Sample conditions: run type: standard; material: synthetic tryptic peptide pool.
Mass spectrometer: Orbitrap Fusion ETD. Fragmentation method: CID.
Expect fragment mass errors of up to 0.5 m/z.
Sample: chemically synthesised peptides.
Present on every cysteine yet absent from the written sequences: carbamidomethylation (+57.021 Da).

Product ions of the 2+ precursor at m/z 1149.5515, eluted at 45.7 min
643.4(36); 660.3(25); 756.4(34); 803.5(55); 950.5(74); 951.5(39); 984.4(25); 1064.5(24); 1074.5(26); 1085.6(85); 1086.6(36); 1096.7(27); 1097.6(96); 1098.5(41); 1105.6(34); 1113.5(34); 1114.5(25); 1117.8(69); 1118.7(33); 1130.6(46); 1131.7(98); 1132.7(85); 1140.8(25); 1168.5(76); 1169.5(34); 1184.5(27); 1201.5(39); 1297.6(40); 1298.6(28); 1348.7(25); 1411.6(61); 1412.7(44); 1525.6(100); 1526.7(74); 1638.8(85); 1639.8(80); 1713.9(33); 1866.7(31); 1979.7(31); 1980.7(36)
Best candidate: MMVANILNNEAFM(+15.99)NQEITKA [0.99]
Modified residues: oxidation on M13
Molecular formula: C97H160N26O32S3
Precursor neutral mass: 2297.088 Da
Fragment assignments: 1525.6 (y13+) | 1097.6 (y9+) | 1638.8 (y14+) | 1639.8 (y14+ isotope) | 1168.5 (y10+) | 1526.7 (y13+ isotope) | 950.5 (y8+) | 1411.6 (y12+) | 803.5 (y7+) | 1130.6 (b10+) | 1412.7 (y12+ isotope) | 1098.5 (y9+ isotope) | 1297.6 (y11+) | 951.5 (y8+ isotope) | 1201.5 (b11+) | 643.4 (b6-NH3+) | 1169.5 (y10+ isotope) | 756.4 (b7-NH3+) | 1866.7 (b16+) | 1298.6 (y11+ isotope) | 1184.5 (b11-NH3+) | 1140.8 (parent-H2O++) | 1348.7 (b12+) | 984.4 (b9-NH3+) | 660.3 (b6+)